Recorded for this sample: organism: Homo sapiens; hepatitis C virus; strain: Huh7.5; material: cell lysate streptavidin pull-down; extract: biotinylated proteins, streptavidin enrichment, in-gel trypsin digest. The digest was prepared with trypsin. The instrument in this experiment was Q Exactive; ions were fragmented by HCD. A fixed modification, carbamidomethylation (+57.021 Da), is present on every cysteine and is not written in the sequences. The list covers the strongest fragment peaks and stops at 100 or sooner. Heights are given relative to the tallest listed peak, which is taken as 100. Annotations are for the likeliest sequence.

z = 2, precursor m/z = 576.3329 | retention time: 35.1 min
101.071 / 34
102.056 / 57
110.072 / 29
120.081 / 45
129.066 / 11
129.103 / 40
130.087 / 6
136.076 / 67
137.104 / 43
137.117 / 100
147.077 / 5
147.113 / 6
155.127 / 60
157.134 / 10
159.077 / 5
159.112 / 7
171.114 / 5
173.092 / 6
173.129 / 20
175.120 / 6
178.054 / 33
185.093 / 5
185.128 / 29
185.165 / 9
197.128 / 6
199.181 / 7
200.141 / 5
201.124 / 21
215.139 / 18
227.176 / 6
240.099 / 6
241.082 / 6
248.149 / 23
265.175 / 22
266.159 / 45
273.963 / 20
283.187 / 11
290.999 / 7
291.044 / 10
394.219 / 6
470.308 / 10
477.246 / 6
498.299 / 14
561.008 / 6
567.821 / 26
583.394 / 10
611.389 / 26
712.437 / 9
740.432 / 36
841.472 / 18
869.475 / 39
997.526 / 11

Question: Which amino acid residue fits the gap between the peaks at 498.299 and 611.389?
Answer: The gap amounts to 113.090; the matching residue is leucine or isoleucine (L/I) at residue mass 113.084.

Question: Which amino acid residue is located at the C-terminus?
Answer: It is lysine (K).

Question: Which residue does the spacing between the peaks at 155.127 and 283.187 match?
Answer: The peaks are 128.060 apart, matching glutamine (Q) with residue mass 128.059.

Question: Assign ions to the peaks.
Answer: 155.127 y1 +K(+8.01), 283.187 y2 +Q, 498.299 b4, 611.389 b5 +I, 740.432 b6 +E, 869.475 b7 +E, 997.526 b8 +Q, 137.117 y1-H2O, 265.175 y2-H2O, 266.159 y2-NH3, 394.219 y3-H2O, 470.308 a4, 583.394 a5, 712.437 a6, 567.821 precursor-NH3++, 101.071 immonium Q, 102.056 immonium E, 120.081 immonium F

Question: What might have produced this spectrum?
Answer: R(+10.01)AFLIEEQK(+8.01)
Certainty: near certain

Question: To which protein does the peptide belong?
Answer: Large ribosomal subunit protein eL34 (RPL34, P49207, Homo sapiens), residues 93 to 101.